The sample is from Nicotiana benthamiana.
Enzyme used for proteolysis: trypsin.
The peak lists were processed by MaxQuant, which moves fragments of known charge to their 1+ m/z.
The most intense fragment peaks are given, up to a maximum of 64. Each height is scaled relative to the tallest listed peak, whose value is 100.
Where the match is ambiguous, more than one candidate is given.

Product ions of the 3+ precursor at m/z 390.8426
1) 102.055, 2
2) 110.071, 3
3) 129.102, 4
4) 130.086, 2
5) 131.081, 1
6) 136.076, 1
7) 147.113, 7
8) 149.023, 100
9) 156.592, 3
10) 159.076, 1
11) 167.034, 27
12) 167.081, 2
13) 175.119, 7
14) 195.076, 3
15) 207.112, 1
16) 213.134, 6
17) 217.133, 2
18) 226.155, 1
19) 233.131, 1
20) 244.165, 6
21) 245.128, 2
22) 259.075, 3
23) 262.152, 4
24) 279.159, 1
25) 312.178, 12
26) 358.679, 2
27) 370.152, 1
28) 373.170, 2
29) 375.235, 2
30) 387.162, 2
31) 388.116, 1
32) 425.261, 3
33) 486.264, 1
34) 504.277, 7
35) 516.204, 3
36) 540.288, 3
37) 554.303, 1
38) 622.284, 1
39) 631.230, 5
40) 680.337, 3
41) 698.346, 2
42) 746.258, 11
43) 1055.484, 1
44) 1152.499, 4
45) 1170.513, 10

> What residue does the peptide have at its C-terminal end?
Arginine, symbol R.

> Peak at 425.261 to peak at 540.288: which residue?
That is a gap of 115.027, so it matches aspartate (D) (residue mass 115.027).

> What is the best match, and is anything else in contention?
DRDEDDLHR
Chance of being right: 0.99

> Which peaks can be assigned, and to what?
y2 312.178
b6 746.258
p 1170.513
y1 175.119
y3^2+ 213.134
b5 631.230
y2^2+ 156.592
immonium H 110.071
y3 425.261
y4 540.288
b4 516.204
immonium E 102.055
b3 387.162
y8 1055.484